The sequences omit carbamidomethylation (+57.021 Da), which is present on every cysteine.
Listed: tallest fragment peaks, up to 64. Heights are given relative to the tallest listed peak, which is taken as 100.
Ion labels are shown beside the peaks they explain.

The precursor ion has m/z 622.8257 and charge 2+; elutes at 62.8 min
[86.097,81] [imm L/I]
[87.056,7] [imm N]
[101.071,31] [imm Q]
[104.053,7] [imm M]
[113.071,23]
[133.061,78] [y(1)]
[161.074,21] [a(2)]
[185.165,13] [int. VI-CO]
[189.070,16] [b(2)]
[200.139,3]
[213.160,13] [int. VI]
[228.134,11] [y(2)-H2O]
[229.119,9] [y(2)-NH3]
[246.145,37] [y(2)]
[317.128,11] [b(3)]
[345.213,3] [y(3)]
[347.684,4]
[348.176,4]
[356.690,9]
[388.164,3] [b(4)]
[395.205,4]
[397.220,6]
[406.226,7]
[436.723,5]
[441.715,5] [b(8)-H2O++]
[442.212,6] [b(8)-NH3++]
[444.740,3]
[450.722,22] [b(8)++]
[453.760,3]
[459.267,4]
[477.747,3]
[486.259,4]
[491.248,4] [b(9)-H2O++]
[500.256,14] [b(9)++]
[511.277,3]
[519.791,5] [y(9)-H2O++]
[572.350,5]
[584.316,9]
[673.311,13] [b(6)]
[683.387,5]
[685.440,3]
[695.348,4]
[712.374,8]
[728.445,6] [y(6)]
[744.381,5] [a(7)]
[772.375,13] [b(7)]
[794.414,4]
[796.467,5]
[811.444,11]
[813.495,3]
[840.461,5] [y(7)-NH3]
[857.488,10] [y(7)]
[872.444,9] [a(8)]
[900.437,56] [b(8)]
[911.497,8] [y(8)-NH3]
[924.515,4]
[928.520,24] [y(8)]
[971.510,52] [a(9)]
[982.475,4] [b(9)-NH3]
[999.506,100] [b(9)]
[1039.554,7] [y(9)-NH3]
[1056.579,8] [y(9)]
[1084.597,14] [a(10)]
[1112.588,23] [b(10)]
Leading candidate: GMQAERVQVIN
Probability correct: 99%
Alternatives: nothing close
Theoretical neutral mass: 1243.6343 Da; Bond coverage: 9 of 10; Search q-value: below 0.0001; From protein: Probable cold-shock protein (PA0456, Q9I662); Location: 59-69; Residues the ladder does not order: G1-M2
Another precursor seems to contribute: ESSQQIILNGR (2+), giving 459.267 = y(4), 572.350 = y(5), 685.440 = y(6), 813.495 = y(7)

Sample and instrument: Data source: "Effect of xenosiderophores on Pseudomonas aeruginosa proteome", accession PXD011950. The biological source of the sample is Pseudomonas aeruginosa PAO1. Protein cleavage by trypsin. The peptides were measured on Q Exactive.